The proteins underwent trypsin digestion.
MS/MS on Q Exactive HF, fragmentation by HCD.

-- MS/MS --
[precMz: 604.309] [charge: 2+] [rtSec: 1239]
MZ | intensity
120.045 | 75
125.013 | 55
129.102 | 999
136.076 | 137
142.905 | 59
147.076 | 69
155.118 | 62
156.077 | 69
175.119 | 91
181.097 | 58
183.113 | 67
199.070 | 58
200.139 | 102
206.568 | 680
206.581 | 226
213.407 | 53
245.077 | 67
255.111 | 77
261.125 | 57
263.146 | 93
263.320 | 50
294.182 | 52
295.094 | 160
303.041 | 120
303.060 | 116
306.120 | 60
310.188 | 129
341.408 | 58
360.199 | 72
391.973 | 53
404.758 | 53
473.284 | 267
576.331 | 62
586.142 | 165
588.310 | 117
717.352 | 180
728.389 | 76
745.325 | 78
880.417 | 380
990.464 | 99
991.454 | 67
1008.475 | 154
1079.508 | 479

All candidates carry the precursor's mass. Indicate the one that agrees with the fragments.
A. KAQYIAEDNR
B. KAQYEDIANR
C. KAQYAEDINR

Candidate B. Matched b and y fragment ions: 6 for A, 9 for B and 6 for C.

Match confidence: confident
Peak annotations: 1079.508 -> y9, 880.417 -> y7, 473.284 -> y4, 717.352 -> y6, 1008.475 -> y8, 136.076 -> imm(Y), 310.188 -> b3-H2O, 588.310 -> y5, 200.139 -> b2, 990.464 -> y8-H2O, 175.119 -> y1, 360.199 -> y3, 183.113 -> b2-NH3, 991.454 -> y8-NH3